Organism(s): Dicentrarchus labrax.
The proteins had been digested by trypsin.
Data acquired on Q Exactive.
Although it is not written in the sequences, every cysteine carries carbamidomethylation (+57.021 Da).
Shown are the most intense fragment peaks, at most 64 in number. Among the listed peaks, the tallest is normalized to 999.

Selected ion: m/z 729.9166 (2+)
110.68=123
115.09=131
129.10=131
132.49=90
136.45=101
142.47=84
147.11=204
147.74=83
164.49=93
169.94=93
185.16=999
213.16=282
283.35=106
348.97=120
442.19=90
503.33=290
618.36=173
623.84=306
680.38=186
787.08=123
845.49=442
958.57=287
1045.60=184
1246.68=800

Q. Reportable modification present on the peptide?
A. No, none.

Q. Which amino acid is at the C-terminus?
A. Lysine (K).

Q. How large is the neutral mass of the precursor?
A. Taking the proton mass 1.00728 off the m/z and then multiplying by 2 gives 1457.819 Da.

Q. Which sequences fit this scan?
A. VLGGSSLNLDSIRK
Chance of being right: 99%

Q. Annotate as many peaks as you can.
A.
y1	147.11
y4	503.33
y5	618.36
y7	845.49
y8	958.57
y9	1045.60
y12	1246.68
y12(2+)	623.84
y13(2+)	680.38
b2	213.16
y1-H2O	129.10
a2	185.16